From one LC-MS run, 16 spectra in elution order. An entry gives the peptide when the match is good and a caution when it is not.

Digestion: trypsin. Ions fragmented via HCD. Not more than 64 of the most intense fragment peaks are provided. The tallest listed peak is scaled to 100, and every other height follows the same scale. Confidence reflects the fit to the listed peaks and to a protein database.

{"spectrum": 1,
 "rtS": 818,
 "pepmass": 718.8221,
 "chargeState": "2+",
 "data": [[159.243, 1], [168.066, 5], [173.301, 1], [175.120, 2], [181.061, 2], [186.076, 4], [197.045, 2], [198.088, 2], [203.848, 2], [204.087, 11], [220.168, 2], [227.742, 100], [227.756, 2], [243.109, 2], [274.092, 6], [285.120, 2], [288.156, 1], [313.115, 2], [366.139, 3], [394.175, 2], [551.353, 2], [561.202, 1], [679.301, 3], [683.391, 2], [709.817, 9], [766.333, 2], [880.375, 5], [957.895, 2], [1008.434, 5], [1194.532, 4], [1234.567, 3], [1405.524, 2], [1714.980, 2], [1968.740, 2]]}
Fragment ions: 175.120 y1 +R, 679.301 y7, 766.333 y8 +S, 880.375 y9 +N, 1008.434 y10 +Q, 1194.532 y12 +SV, 243.109 b2 +QN, 313.115 b3-NH3, 709.817 p-H2O++
Candidate peptides:
  QNSVQNSGGSESSR [strong, 90%]
Molecular formula: C53H89N21O26 | Measured neutral mass: 1435.630 Da

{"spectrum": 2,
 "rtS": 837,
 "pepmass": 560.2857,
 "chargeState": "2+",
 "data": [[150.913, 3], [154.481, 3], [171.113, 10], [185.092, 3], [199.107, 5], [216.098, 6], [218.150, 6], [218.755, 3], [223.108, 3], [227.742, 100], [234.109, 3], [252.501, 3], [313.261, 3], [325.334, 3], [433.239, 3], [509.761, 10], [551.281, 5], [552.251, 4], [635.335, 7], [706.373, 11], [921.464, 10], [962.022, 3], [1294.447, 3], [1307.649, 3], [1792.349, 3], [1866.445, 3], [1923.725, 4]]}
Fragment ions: 218.150 y2 +AK, 433.239 y4 +SQ, 635.335 y6 +TT, 706.373 y7 +A, 921.464 y9 +SQ, 509.761 y10++ +P, 199.107 b2 +TP, 171.113 a2, 551.281 p-H2O++
Candidate peptides:
  TPSQATTSQAK [very strong, 99%]
Molecular formula: C45H78N14O19 | Measured neutral mass: 1118.557 Da

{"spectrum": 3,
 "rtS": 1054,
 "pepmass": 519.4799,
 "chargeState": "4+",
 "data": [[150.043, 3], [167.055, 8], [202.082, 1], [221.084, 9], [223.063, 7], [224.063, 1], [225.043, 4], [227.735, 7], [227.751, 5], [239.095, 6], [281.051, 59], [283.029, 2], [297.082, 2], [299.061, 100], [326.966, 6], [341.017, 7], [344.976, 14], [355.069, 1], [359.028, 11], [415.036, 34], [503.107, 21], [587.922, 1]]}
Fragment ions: 202.082 b2 +SN
Candidate peptides:
  SNLGADAPHQNGEC(+57.02)HPNEK [weak, 60%]
Measured neutral mass: 2073.890 Da

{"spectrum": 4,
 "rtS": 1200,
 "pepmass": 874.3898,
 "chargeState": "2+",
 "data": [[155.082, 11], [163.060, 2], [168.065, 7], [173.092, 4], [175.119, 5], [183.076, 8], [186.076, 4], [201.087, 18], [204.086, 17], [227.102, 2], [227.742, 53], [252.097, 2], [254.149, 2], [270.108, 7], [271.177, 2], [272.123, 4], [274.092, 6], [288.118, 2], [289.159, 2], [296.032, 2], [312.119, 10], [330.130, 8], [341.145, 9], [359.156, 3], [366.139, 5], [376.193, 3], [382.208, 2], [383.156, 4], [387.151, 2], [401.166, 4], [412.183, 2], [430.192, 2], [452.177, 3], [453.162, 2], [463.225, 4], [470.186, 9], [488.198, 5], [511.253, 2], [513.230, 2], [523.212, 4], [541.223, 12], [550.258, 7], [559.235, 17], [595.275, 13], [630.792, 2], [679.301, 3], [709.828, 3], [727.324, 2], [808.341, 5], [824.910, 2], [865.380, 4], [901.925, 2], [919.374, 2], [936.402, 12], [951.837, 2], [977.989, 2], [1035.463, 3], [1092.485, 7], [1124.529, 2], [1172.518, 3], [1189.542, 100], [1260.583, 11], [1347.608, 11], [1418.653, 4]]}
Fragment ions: 175.119 y1 +R, 289.159 y2 +N, 376.193 y3 +S, 463.225 y4 +S, 550.258 y5 +S, 679.301 y6 +E, 808.341 y7 +E, 936.402 y8 +Q, 1035.463 y9 +V, 1092.485 y10 +G, 1189.542 y11 +P, 595.275 y11++, 1260.583 y12 +A, 630.792 y12++, 1347.608 y13 +S, 1418.653 y14 +A, 709.828 y14++, 201.087 b2 +EA, 330.130 b3 +E, 401.166 b4 +A, 488.198 b5 +S, 559.235 b6 +A, 919.374 y8-NH3, 1172.518 y11-NH3, 183.076 b2-H2O, 312.119 b3-H2O, 383.156 b4-H2O, 470.186 b5-H2O, 541.223 b6-H2O, 173.092 a2, 865.380 p-H2O++, 155.082 internal PG, 254.149 internal PGV, 270.108 internal EAS-H2O, 272.123 internal AEA, 288.118 internal EAS, 359.156 internal AEAS, 382.208 internal PGVQ, 387.151 internal QEE, 511.253 internal PGVQE
Candidate peptides:
  EAEASAPGVQEESSSNR [very strong, 99%]
Molecular formula: C68H110N22O32 | Measured neutral mass: 1746.765 Da

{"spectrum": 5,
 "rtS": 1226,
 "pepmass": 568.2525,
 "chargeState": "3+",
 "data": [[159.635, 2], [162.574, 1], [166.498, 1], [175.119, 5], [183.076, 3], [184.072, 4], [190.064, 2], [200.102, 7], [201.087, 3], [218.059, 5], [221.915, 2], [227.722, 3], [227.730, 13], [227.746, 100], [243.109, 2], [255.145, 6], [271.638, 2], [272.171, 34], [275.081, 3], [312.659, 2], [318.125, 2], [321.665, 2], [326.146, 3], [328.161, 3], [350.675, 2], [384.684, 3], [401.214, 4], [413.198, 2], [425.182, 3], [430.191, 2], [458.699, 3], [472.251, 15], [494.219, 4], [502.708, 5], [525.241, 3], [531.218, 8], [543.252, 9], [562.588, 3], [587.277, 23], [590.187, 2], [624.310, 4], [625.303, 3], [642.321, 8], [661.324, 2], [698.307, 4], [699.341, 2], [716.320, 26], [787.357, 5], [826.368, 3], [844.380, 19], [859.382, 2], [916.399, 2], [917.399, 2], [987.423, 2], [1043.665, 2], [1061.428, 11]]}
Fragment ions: 175.119 y1 +R, 272.171 y2 +P, 401.214 y3 +E, 472.251 y4 +A, 587.277 y5 +D, 716.320 y6 +E, 787.357 y7 +A, 844.380 y8 +G, 502.708 y9++ +C(+57.02), 1061.428 y10 +G, 531.218 y10++, 200.102 b2 +AQ, 328.161 b3 +Q, 543.252 b5 +NT, 642.321 b6 +V, 699.341 b7 +G, 916.399 b9 +C(+57.02)G, 987.423 b10 +A, 255.145 y2-NH3, 698.307 y6-H2O, 826.368 y8-H2O, 183.076 b2-NH3, 425.182 b4-NH3, 525.241 b5-H2O, 624.310 b6-H2O, 190.064 internal GC(+57.02)-CO, 201.087 internal AE, 218.059 internal GC(+57.02), 243.109 internal QN, 275.081 internal GC(+57.02)G, 917.399 b9 isotope
Candidate peptides:
  AQQNTVGC(+57.02)GAEDAEPR [very strong, 99%]
Molecular formula: C66H107N23O28S | Measured neutral mass: 1701.736 Da

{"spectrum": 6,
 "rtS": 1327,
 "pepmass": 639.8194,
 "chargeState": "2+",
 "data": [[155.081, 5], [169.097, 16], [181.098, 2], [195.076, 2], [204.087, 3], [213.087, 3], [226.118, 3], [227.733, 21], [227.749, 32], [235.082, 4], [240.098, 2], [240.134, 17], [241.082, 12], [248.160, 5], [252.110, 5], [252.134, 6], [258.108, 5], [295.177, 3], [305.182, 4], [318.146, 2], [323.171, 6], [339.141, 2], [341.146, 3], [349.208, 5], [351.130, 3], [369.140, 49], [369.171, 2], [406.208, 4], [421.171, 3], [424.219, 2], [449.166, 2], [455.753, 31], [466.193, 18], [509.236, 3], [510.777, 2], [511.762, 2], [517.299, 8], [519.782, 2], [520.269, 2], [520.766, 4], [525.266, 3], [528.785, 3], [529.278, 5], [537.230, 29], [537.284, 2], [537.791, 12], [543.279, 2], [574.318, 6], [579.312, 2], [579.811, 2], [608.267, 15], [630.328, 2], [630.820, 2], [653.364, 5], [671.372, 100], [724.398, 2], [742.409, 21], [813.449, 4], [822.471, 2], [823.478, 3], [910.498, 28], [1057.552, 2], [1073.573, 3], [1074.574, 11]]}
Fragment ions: 248.160 y2 +TK, 349.208 y3 +T, 517.299 y5 +PA, 574.318 y6 +G, 671.372 y7 +P, 742.409 y8 +A, 813.449 y9 +A, 910.498 y10 +P, 455.753 y10++, 519.782 y11++ +Q, 241.082 b2 +(-17.03)-QE, 369.140 b3 +Q, 466.193 b4 +P, 537.230 b5 +A, 608.267 b6 +A, 653.364 y7-H2O, 724.398 y8-H2O, 510.777 y11-H2O++, 351.130 b3-H2O, 449.166 b4-NH3, 213.087 a2, 341.146 a3, 509.236 a5, 630.820 p-H2O++, 155.081 internal PG, 169.097 internal PA, 226.118 internal QP, 240.098 internal EQ-H2O, 240.134 internal PAA, 252.134 internal PGP, 258.108 internal EQ, 323.171 internal APGP, 424.219 internal PGPAT, 525.266 internal PGPATT
Candidate peptides:
  (-17.03)-QEQPAAPGPATTK [very strong, 99%]
Molecular formula: C55H87N15O20 | Measured neutral mass: 1277.624 Da

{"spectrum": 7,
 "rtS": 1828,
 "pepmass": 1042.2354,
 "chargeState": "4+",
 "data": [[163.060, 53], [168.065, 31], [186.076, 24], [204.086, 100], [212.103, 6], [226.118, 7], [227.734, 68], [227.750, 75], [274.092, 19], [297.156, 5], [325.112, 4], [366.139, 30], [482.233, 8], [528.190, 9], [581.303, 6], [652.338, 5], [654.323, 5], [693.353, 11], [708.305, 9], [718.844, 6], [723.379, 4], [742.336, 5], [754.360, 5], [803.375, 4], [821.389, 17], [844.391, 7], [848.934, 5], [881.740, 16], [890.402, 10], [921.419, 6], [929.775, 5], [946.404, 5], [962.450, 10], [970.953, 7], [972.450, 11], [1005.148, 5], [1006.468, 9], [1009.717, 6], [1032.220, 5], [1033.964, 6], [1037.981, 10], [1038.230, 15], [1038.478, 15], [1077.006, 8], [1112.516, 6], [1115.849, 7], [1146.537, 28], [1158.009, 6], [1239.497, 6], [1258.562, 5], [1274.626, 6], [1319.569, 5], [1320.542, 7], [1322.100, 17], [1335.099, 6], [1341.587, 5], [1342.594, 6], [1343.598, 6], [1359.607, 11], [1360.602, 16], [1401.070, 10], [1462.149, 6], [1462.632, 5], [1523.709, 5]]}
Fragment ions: 693.353 y7, 962.450 y10 +PGD, 1146.537 y12 +PS, 1274.626 y13 +K, 848.934 y17++, 1322.100 y26++, 881.740 y26+++, 1115.849 y32+++, 212.103 b2 +NP, 708.305 b7, 821.389 b8 +I, 654.323 b12++, 718.844 b13++ +E, 1523.709 b14 +S, 803.375 b8-H2O, 1037.981 p-NH3++++, 1038.230 p-NH3++++ isotope, 1038.478 p-NH3++++ 2nd isotope
Candidate peptides:
  NPGSTNHIPFLEESPC(+57.02)GSQNSSEHSVVKPSPGDSSGSLSR [strong, 90%]
Molecular formula: C172H269N53O66S | Measured neutral mass: 4164.912 Da

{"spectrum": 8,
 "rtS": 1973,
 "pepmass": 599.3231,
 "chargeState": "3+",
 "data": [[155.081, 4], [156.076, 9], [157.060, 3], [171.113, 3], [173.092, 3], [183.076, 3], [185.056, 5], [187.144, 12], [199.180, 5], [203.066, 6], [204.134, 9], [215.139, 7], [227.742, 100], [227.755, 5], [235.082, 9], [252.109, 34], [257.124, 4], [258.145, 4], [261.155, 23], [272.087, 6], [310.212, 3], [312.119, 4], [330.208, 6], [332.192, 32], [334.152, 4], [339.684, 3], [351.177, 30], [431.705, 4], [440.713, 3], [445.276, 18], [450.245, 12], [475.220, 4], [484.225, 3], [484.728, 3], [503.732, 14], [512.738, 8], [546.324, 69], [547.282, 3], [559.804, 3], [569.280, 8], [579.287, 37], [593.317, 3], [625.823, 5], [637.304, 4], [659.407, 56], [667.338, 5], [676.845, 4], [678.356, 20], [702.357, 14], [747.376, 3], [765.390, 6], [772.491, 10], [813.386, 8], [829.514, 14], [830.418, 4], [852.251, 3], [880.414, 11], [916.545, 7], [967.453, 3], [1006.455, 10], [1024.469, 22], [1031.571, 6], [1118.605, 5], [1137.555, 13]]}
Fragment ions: 204.134 y2 +GK, 261.155 y3 +G, 332.192 y4 +A, 445.276 y5 +I, 546.324 y6 +T, 659.407 y7 +I, 330.208 y7++, 772.491 y8 +L, 829.514 y9 +G, 916.545 y10 +S, 1031.571 y11 +D, 1118.605 y12 +S, 559.804 y12++, 252.109 b2 +NH, 351.177 b3 +V, 450.245 b4 +V, 579.287 b5 +E, 678.356 b6 +V, 339.684 b6++, 765.390 b7 +S, 880.414 b8 +D, 440.713 b8++, 967.453 b9 +S, 484.225 b9++, 1024.469 b10 +G, 512.738 b10++, 1137.555 b11 +L, 569.280 b11++, 625.823 b12++ +I, 235.082 b2-NH3, 334.152 b3-NH3, 747.376 b7-H2O, 431.705 b8-H2O++, 475.220 b9-H2O++, 1006.455 b10-H2O, 503.732 b10-H2O++, 667.338 b13-H2O++, 593.317 p-H2O+++, 171.113 internal GL, 185.056 internal SD-H2O, 187.144 internal IT-CO, 203.066 internal SD, 215.139 internal IT, 258.145 internal SGL, 484.728 b9++ isotope
Candidate peptides:
  NHVVEVSDSGLITIAGGK [very strong, 99%]
Molecular formula: C77H130N22O27 | Measured neutral mass: 1794.947 Da

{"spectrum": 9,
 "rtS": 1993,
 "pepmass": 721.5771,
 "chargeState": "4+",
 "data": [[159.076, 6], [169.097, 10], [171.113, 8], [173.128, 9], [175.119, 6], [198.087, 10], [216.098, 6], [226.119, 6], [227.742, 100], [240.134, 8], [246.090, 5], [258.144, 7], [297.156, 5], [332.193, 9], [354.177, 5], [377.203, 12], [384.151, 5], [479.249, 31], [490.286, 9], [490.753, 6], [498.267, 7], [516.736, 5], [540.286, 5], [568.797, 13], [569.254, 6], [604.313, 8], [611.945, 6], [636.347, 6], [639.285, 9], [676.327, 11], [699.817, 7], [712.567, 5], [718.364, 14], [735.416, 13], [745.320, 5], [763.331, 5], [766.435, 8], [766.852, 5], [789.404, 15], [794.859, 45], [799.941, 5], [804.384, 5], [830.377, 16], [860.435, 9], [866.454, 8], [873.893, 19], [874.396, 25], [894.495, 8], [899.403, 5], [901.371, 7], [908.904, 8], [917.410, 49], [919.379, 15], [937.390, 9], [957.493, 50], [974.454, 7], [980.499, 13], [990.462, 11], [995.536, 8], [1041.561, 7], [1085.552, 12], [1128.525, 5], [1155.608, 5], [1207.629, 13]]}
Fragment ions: 332.193 y3 +GQK, 676.327 y6 +TQD, 804.384 y7 +Q, 990.462 y8 +W, 794.859 y13++, 830.377 y14++ +A, 873.893 y15++ +S, 917.410 y16++ +S, 611.945 y16+++, 171.113 b2 +LG, 258.144 b3 +S, 763.331 b8, 937.390 b10 +SS, 908.904 y16-NH3++, 240.134 b3-H2O, 745.320 b8-H2O, 919.379 b10-H2O, 198.087 internal SAG-H2O, 216.098 internal SAG, 874.396 y15++ isotope
Candidate peptides:
  LGSETGSMSSISSAGEQFHWQTQDGQK [strong, 90%]
Molecular formula: C120H183N35O46S | Measured neutral mass: 2882.279 Da

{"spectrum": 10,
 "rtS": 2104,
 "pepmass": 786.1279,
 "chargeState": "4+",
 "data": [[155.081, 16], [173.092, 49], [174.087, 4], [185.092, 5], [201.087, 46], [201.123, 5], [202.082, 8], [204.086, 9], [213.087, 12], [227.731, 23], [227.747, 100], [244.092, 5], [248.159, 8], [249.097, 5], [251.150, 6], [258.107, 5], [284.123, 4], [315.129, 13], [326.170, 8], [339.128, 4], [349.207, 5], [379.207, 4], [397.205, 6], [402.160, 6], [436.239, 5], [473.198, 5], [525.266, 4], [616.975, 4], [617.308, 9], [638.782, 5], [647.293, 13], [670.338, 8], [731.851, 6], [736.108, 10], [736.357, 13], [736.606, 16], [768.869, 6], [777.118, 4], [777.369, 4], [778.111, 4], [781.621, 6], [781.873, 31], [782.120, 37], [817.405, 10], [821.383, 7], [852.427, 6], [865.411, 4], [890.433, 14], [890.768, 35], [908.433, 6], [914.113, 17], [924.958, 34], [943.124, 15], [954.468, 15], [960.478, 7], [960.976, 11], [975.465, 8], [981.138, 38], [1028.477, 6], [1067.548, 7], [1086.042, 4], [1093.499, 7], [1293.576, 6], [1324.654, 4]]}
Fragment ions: 248.159 y2 +TK, 349.207 y3 +T, 436.239 y4 +S, 670.338 y6 +SF, 817.405 y7 +F, 954.468 y8 +H, 1067.548 y9 +I, 1324.654 y11 +EQ, 924.958 y16++, 616.975 y16+++, 960.478 y17++ +A, 890.433 y23+++, 914.113 y24+++ +A, 943.124 y25+++ +S, 981.138 y26+++ +N, 736.108 y26++++, 201.087 b2 +AE, 315.129 b3 +N, 402.160 b4 +S, 473.198 b5 +A, 1293.576 b12, 647.293 b12++, 638.782 b12-NH3++, 173.092 a2, 781.621 p-H2O++++, 781.873 p-NH3++++, 174.087 internal NS-CO, 185.092 internal PD-CO, 202.082 internal NS, 213.087 internal PD, 244.092 internal EN, 251.150 internal HL, 258.107 internal QE, 284.123 internal APD, 326.170 internal PDL, 379.207 internal QHL, 397.205 internal LAPD, 525.266 internal PDLAQ, 617.308 y16+++ isotope, 736.357 y26++++ isotope, 736.606 y26++++ 2nd isotope, 782.120 p-NH3++++ isotope, 890.768 y23+++ isotope, 960.976 y17++ isotope
Candidate peptides:
  AENSADQQQHLAPDLAQEQIHFSFSTTK [very strong, 99%]
Molecular formula: C135H205N39O48 | Measured neutral mass: 3140.482 Da

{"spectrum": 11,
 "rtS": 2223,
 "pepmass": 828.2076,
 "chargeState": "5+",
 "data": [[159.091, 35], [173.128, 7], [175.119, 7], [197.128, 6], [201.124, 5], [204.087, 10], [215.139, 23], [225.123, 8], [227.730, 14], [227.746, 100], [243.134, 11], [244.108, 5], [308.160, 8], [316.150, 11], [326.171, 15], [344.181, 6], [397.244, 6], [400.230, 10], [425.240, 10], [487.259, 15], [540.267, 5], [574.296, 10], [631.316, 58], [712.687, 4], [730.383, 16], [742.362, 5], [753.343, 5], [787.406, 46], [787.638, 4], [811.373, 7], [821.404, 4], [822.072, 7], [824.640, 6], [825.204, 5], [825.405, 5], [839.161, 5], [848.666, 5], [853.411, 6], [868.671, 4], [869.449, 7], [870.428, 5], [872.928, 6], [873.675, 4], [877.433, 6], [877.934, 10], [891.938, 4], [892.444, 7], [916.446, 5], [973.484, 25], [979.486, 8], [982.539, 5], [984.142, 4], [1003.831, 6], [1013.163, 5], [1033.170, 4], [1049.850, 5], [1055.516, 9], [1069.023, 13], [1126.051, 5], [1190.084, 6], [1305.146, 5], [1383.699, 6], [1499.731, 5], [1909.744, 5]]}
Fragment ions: 175.119 y1 +R, 400.230 y3 +PQ, 487.259 y4 +S, 574.296 y5 +S, 631.316 y6 +G, 730.383 y7 +V, 787.406 y8 +G, 973.484 y9 +W, 243.134 b2 +EL, 344.181 b3 +T, 1055.516 b29+++, 225.123 b2-H2O, 326.171 b3-H2O, 425.240 b4-H2O, 540.267 b5-H2O, 215.139 a2, 173.128 internal TV-CO, 201.124 internal TV, 244.108 internal WG, 316.150 internal TVD, 159.091 imm(W)
Candidate peptides:
  ELTVDPTAAGDVRPIMHHPPSQIDDLETQWGVGSSPQR [strong, 90%]
Molecular formula: C178H278N52O60S | Measured neutral mass: 4136.002 Da

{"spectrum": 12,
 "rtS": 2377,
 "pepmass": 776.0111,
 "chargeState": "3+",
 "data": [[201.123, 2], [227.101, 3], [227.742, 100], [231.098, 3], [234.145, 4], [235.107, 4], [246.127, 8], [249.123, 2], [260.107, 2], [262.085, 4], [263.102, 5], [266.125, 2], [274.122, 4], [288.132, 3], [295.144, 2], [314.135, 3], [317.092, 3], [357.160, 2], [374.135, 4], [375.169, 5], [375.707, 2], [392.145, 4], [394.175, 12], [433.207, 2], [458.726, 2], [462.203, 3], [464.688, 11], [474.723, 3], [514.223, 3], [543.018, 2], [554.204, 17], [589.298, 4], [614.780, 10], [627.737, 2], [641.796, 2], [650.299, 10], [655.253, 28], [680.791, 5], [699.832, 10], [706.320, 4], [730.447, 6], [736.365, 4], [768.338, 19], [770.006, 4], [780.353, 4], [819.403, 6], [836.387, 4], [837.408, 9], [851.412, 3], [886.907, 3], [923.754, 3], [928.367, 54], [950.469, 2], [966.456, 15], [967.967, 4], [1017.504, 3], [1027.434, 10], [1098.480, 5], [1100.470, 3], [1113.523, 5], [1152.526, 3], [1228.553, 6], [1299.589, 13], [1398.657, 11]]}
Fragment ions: 234.145 y2 +SK, 394.175 y3 +C(+57.02), 554.204 y4 +C(+57.02), 655.253 y5 +T, 768.338 y6 +L, 928.367 y7 +C(+57.02), 464.688 y7++, 1027.434 y8 +V, 514.223 y8++, 1098.480 y9 +A, 680.791 y11++ +FD, 589.298 b5, 736.365 b6 +F, 837.408 b7 +T, 966.456 b8 +E, 1113.523 b9 +F, 1228.553 b10 +D, 614.780 b10++, 1299.589 b11 +A, 650.299 b11++, 1398.657 b12 +V, 699.832 b12++, 836.387 b14++ +C(+57.02)L, 886.907 b15++ +T, 819.403 b7-H2O, 474.723 b8-H2O++, 770.006 p-H2O+++, 227.101 internal PE, 231.098 internal TE, 235.107 internal SF, 246.127 internal C(+57.02)L-CO, 249.123 internal FT, 260.107 internal VC(+57.02), 262.085 internal TC(+57.02), 263.102 internal FD, 274.122 internal C(+57.02)L, 295.144 internal FF, 314.135 internal PES, 357.160 internal C(+57.02)LT-H2O, 374.135 internal EFD-H2O, 375.169 internal C(+57.02)LT, 392.145 internal EFD, 433.207 internal FDAV
Candidate peptides:
  KPESFFTEFDAVC(+57.02)LTC(+57.02)C(+57.02)SK [very strong, 99%]
Molecular formula: C101H152N24O33S3 | Measured neutral mass: 2325.011 Da

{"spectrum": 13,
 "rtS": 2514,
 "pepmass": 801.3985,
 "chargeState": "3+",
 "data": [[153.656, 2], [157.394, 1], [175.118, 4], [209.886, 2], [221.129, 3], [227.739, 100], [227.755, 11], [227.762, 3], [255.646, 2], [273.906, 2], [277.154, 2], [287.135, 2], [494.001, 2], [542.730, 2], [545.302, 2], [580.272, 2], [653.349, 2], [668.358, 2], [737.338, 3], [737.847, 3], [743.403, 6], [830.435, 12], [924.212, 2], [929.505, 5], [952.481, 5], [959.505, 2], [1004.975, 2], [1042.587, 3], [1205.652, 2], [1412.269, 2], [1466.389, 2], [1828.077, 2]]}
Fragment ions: 175.118 y1 +R, 545.302 y4 +EIQ, 743.403 y6 +PT, 830.435 y7 +S, 929.505 y8 +V, 1042.587 y9 +L, 1205.652 y10 +Y, 221.129 a2
Candidate peptides:
  TFC(+57.02)FANSGQALYLVSPTEIQR [strong, 90%]
Molecular formula: C107H164N28O33S | Measured neutral mass: 2401.174 Da

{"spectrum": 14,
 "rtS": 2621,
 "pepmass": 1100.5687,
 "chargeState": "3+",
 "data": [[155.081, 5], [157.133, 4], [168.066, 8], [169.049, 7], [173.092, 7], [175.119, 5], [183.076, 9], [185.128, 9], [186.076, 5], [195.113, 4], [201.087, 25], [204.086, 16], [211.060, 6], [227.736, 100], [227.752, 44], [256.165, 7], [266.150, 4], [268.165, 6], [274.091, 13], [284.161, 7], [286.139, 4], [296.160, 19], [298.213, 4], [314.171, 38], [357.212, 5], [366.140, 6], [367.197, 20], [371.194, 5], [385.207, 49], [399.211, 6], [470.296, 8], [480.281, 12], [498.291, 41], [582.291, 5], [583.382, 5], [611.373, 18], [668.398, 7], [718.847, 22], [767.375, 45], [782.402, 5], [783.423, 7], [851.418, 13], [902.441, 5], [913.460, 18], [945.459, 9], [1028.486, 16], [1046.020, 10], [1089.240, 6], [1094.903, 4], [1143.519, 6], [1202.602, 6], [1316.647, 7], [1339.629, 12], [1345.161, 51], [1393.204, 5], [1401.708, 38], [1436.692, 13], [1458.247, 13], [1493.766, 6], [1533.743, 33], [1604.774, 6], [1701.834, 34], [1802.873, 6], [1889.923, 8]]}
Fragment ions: 175.119 y1 +R, 399.211 y3 +HS, 913.460 y7, 1028.486 y8 +D, 1143.519 y9 +D, 1339.629 y11 +PV, 1436.692 y12 +P, 718.847 y12++, 1533.743 y13 +P, 767.375 y13++, 1604.774 y14 +A, 1701.834 y15 +P, 851.418 y15++, 1802.873 y16 +T, 1889.923 y17 +S, 945.459 y17++, 1202.602 y22++, 1316.647 y24++ +DI, 1345.161 y25++ +G, 1401.708 y26++ +I, 1458.247 y27++ +I, 1493.766 y28++ +A, 201.087 b2 +EA, 314.171 b3 +L, 385.207 b4 +A, 498.291 b5 +I, 611.373 b6 +I, 668.398 b7 +G, 783.423 b8 +D, 1393.204 y26-NH3++, 183.076 b2-H2O, 296.160 b3-H2O, 367.197 b4-H2O, 480.281 b5-H2O, 173.092 a2, 357.212 a4, 470.296 a5, 583.382 a6, 157.133 internal AL-CO, 185.128 internal AL, 195.113 internal PP, 256.165 internal ALA, 266.150 internal PAP, 286.139 internal IGD, 298.213 internal LAI
Candidate peptides:
  EALAIIGDINTVTVSTPAPPPVDDSWLQHSR [very strong, 99%]
Molecular formula: C146H231N39O48 | Measured neutral mass: 3298.684 Da

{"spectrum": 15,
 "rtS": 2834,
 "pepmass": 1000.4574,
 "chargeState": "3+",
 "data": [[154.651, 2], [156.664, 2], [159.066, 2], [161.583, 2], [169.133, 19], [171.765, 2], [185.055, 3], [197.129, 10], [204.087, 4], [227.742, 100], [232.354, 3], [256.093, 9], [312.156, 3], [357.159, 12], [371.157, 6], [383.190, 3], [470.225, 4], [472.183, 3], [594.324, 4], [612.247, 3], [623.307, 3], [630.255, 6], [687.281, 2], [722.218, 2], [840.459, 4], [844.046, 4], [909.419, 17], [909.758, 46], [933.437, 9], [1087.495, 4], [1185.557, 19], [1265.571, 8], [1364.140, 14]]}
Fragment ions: 594.324 y5, 840.459 y7 +FV, 1087.495 y19++, 1185.557 y21++ +PV, 1265.571 y22++ +C(+57.02), 909.419 y24+++ +PV, 371.157 b4, 470.225 b5 +V, 630.255 b6 +C(+57.02), 185.055 b2-H2O, 256.093 b3-H2O, 612.247 b6-H2O, 312.156 internal PVD, 357.159 internal PVC(+57.02), 383.190 internal PVDA, 472.183 internal C(+57.02)PVD, 909.758 y24+++ isotope
Candidate peptides:
  DSAPVC(+57.02)PVDASGC(+57.02)FTEEVTHFVGQYVK [weak, 60%]
Measured neutral mass: 2998.350 Da

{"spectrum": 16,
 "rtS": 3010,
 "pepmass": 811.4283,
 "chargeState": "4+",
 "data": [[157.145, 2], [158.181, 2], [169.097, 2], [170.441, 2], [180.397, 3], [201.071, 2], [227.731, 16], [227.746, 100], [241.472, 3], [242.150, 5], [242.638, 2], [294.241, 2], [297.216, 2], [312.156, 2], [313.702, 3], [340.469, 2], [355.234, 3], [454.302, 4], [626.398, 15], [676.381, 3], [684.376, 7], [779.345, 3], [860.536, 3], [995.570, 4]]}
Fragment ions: 626.398 y6, 313.702 y6++, 684.376 y14++, 242.150 b3 +AAV, 355.234 b4 +L, 454.302 b5 +V, 995.570 b9
Candidate peptides:
  AAVLVQQWVSYADTELTPAAC(+57.02)GATLPALGLR [weak, 60%]
Measured neutral mass: 3241.684 Da